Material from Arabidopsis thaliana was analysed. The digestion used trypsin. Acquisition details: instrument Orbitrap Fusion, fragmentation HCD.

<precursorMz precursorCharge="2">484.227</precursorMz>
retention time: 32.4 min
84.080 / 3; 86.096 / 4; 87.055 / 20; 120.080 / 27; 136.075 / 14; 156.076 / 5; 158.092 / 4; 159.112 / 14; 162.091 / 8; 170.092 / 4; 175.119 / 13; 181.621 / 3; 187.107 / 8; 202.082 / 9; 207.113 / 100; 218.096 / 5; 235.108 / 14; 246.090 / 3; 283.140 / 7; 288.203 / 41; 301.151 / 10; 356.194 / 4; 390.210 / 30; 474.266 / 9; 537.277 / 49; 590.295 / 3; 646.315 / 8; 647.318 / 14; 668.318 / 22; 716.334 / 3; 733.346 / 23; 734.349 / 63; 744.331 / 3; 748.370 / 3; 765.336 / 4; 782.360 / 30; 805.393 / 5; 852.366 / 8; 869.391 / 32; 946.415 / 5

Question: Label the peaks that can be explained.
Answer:
m/z 86.10: imm. L/I
m/z 120.08: imm. F
m/z 158.09: y1-NH3
m/z 175.12: y1
m/z 207.11: a2
m/z 235.11: b2
m/z 288.20: y2
m/z 474.27: y4
m/z 646.32: y6
m/z 733.35: y7

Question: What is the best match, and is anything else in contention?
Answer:
#1 SFSGDADLR	0.99
Likely co-fragmented peptide: VSNMFGGTR [z=2] - b2 187.11, b3 301.15, y4 390.21, y5 537.28, y6 668.32, y7 782.36, y8 869.39